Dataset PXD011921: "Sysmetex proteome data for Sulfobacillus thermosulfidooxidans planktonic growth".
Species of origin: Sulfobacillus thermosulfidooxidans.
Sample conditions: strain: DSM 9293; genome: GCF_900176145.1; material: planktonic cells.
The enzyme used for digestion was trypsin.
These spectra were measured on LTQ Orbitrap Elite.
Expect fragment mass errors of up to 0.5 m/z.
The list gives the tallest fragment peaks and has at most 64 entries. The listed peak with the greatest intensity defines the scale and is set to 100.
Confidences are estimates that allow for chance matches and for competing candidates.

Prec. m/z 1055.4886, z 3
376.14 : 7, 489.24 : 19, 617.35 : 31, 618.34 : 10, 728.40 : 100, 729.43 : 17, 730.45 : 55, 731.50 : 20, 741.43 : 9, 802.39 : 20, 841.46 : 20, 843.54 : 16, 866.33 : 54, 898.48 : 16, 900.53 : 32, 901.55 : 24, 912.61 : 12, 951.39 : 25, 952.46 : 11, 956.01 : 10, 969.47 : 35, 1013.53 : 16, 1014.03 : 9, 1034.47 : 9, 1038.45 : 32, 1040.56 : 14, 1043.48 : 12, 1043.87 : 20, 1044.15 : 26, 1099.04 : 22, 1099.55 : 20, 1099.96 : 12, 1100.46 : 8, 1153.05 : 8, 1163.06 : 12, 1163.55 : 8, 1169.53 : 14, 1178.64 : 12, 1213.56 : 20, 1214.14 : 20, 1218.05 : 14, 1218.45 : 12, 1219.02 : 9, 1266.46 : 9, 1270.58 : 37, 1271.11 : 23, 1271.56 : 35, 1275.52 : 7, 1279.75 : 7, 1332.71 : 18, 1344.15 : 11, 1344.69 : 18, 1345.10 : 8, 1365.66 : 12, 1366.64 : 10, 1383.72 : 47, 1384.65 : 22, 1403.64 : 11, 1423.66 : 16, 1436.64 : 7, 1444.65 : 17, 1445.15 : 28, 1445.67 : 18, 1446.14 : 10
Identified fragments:
- y6, 730.45
- y23^2, 1270.58
- y8, 900.53
- y5, 617.35
- y26^2, 1445.15
- b8-NH3, 951.39
- y8 iso1, 901.55
- y20^2, 1099.04
- y6 iso1, 731.50
- y22^2, 1213.56
- y4, 489.24
- y13, 1423.66
- y7, 843.54
- b22^2, 1218.05
- y10, 1178.64
- y21^2, 1163.06
- y24^2, 1344.15
- b8-NH3 iso1, 952.46
- y17^2, 956.01
- y5 iso1, 618.34
- y3, 376.14
- y11, 1279.75
- y26-NH3^2, 1436.64
Hits:
1. FESNFNTQATNRN(+0.98)TDGSTDYGILQINSR	75%
2. FESNFNTQATN(+0.98)RNTDGSTDYGILQINSR	10%
3. FESNFNTQ(+0.98)ATNRNTDGSTDYGILQINSR	5%
The fragments leave the site open.